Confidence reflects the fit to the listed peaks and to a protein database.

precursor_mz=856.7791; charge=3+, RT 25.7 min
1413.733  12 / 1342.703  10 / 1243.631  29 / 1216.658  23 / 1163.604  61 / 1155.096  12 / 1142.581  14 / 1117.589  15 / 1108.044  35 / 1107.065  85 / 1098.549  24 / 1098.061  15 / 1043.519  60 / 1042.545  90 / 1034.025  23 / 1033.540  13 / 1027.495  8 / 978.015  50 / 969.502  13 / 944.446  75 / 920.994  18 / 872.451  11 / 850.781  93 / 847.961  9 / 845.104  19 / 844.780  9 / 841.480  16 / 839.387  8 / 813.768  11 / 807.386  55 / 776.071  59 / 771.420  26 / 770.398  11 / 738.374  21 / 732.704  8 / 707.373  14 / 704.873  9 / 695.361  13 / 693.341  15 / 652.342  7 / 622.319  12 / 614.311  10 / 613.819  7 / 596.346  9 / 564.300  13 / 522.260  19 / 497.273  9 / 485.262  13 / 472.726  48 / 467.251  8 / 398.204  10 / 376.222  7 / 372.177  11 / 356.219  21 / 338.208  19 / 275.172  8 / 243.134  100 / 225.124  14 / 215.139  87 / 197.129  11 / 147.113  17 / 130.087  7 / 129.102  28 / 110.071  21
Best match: ELLEENEGIKAVTVVHNETSTGAK - high, 99%
Modifications: none
Mass error: +3.0 ppm
Bonds covered: 19 of 23
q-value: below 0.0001
Source protein: Aspartate aminotransferase (aspC, Q6M080)
Neutral mass: 2567.315 Da
Peaks accounted for: y1 = 147.113 | y3 = 275.172 | y4 = 376.222 | y6 = 564.300 | y7 = 693.341 | y8 = 807.386 | y9 = 944.446 | y9++ = 472.726 | y10 = 1043.519 | y10++ = 522.260 | y11 = 1142.581 | y12 = 1243.631 | y12++ = 622.319 | y13 = 1342.703 | y14 = 1413.733 | y14++ = 707.373 | y15++ = 771.420 | y18++ = 920.994 | y19++ = 978.015 | y20++ = 1042.545 | y21++ = 1107.065 | y21+++ = 738.374 | y22++ = 1163.604 | y22+++ = 776.071 | y23+++ = 813.768 | b2 = 243.134 | b3 = 356.219 | b4 = 485.262 | b5 = 614.311 | b9 = 1027.495 | b11++ = 613.819 | y1-H2O = 129.102 | y1-NH3 = 130.087 | y17-NH3++ = 847.961 | y19-NH3++ = 969.502 | y20-H2O++ = 1033.540 | y20-NH3++ = 1034.025 | y21-H2O++ = 1098.061 | y21-NH3++ = 1098.549 | y22-NH3++ = 1155.096 | b2-H2O = 225.124 | b3-H2O = 338.208 | b4-H2O = 467.251 | b7-H2O = 839.387 | b13-H2O++ = 704.873 | a2 = 215.139 | p-H2O+++ = 850.781 | int(LEE) = 372.177 | Imm-H = 110.071

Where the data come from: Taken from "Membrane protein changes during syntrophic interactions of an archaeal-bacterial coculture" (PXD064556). Species in the dataset: Nitratidesulfovibrio vulgaris str. Hildenborough and Methanococcus maripaludis S2. Digestion protease: trypsin. Instrument used: Orbitrap Exploris 480. Fragmentation used: HCD.